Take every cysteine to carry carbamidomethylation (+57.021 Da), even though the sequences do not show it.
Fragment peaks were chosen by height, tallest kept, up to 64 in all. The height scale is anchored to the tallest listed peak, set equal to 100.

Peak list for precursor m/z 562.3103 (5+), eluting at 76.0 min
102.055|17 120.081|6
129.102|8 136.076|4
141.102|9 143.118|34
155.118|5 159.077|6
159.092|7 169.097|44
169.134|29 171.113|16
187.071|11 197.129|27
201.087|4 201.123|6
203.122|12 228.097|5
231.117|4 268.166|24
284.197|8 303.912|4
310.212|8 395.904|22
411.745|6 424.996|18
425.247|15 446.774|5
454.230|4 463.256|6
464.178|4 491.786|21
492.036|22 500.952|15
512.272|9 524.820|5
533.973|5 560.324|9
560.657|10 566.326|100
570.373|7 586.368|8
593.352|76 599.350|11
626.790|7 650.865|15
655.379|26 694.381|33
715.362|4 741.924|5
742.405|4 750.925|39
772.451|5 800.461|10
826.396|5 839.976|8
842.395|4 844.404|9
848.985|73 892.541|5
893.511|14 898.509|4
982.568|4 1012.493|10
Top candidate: GLLSSAEGEPAVPVLSN[Deamidated]HRPPQPLKGR
Chance of being right: 99%
Modifications: deamidation on N17; Theoretical neutral mass: 2806.5090 Da; Mass error: +2.2 ppm; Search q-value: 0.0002; Organism: Mus musculus; Neutral mass: 2806.515 Da
Interpreted peaks:
- Imm-E, 102.055
- internal PA-CO, 141.102
- a2, 143.118
- internal SA, 159.077
- internal PA, 169.097
- internal VP-CO, 169.134
- b2, 171.113
- internal EG, 187.071
- internal VP, 197.129
- internal AE, 201.087
- internal LS, 201.123
- internal PAV, 268.166
- b3, 284.197
- internal PVL, 310.212
- y10³⁺, 395.904
- y8²⁺, 446.774
- y12³⁺, 463.256
- y13³⁺, 500.952
- internal PVLSN[Deamidated], 512.272
- y9²⁺, 524.820
- y14³⁺, 533.973
- y15³⁺, 566.326
- y5, 570.373
- y10²⁺, 593.352
- y16³⁺, 599.350
- y11²⁺, 650.865
- y18³⁺, 655.379
- y12²⁺, 694.381
- b8, 715.362
- y13-H2O²⁺, 741.924
- y13-NH3²⁺, 742.405
- y13²⁺, 750.925
- y14²⁺, 800.461
- b9-H2O, 826.396
- y15-H2O²⁺, 839.976
- b9, 844.404
- y15²⁺, 848.985
- y8, 892.541
- y16²⁺, 898.509
- y18²⁺, 982.568
- b11, 1012.493

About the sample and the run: This sample is of Mus musculus origin. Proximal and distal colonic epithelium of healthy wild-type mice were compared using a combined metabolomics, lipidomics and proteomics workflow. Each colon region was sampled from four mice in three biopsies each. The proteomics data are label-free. Experimental condition: genotype: wild type; health: healthy. The digestion used trypsin. Run on Q Exactive HF-X, fragmented with HCD.